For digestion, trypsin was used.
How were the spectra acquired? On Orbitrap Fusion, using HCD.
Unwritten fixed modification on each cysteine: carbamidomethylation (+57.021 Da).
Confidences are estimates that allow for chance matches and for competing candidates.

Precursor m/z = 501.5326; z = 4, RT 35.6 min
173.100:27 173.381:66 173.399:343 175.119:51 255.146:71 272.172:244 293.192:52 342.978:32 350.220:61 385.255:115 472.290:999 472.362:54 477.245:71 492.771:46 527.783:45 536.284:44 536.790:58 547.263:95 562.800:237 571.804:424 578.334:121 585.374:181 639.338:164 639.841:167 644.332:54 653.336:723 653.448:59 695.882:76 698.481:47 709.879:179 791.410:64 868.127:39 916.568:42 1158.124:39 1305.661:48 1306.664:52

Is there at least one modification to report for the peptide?
Modifications to report: none.

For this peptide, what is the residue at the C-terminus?
Arginine, R.

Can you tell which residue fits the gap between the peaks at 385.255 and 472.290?
Between the peaks lies a gap of 87.035, matching serine (S), for which the residue mass is 87.032.

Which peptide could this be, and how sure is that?
VLHLDPATHSAYLLSLPR
Confidence: 99%

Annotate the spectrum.
| m/z | ion |
|---|---|
| 472.290 | y4 |
| 653.336 | b12(2+) |
| 571.804 | b11(2+) |
| 272.172 | y2 |
| 562.800 | b11-H2O(2+) |
| 585.374 | y5 |
| 709.879 | b13(2+) |
| 578.334 | b5 |
| 385.255 | y3 |
| 255.146 | y2-NH3 |
| 350.220 | b3 |
| 536.790 | b10(2+)+i |
| 644.332 | b12-H2O(2+) |
| 293.192 | y5(2+) |
| 1306.664 | b12+i |
| 175.119 | y1 |
| 1305.661 | b12 |
| 492.771 | b9(2+) |
| 536.284 | b10(2+) |

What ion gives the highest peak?
m/z 472.290 is assigned as y4, that is, the last 4 residues (SLPR), charge 1+.